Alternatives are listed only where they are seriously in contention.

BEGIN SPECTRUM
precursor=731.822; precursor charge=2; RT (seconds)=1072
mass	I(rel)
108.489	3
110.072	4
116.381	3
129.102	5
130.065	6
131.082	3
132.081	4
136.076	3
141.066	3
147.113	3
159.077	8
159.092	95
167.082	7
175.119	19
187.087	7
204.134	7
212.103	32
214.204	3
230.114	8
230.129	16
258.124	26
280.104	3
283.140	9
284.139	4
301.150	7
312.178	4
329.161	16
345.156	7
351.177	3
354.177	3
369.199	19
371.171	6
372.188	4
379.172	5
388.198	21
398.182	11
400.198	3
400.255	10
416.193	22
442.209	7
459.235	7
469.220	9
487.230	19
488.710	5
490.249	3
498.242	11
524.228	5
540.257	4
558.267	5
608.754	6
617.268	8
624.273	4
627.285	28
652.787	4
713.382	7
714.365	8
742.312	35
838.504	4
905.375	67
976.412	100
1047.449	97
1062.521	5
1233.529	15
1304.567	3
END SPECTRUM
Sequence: ASAWAAYDEEGHR (prob. 0.99)
Elemental formula: C63H87N19O22
Share of listed intensity explained: 84%
Bonds covered: 11 of 12
Measured neutral mass: 1461.629 Da
Labelled peaks: imm(H) (110.072), a2 (131.082), imm(Y) (136.076), b2-H2O (141.066), b2 (159.077), imm(W) (159.092), y1 (175.119), b3-H2O (212.103), b3 (230.114), internal-AW-CO (230.129), internal-AW (258.124), y2 (312.178), internal-AWA (329.161), internal-SAW (345.156), y3 (369.199), a4 (388.198), b4-H2O (398.182), internal-AWAA (400.198), b4 (416.193), a5 (459.235), b5-H2O (469.220), b5 (487.230), y8^2+ (488.710), y4 (498.242), y9^2+ (524.228), b6-H2O (540.257), b6 (558.267), y10-NH3^2+ (608.754), y10^2+ (617.268), y5 (627.285), y11^2+ (652.787), y6 (742.312), y7 (905.375), y8 (976.412), y9 (1047.449), y10 (1233.529), y11 (1304.567)

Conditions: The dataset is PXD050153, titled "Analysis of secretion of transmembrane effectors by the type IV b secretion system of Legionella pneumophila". The analysed material came from Legionella pneumophila. The protease used was trypsin. Recorded with HCD fragmentation (instrument: Q Exactive).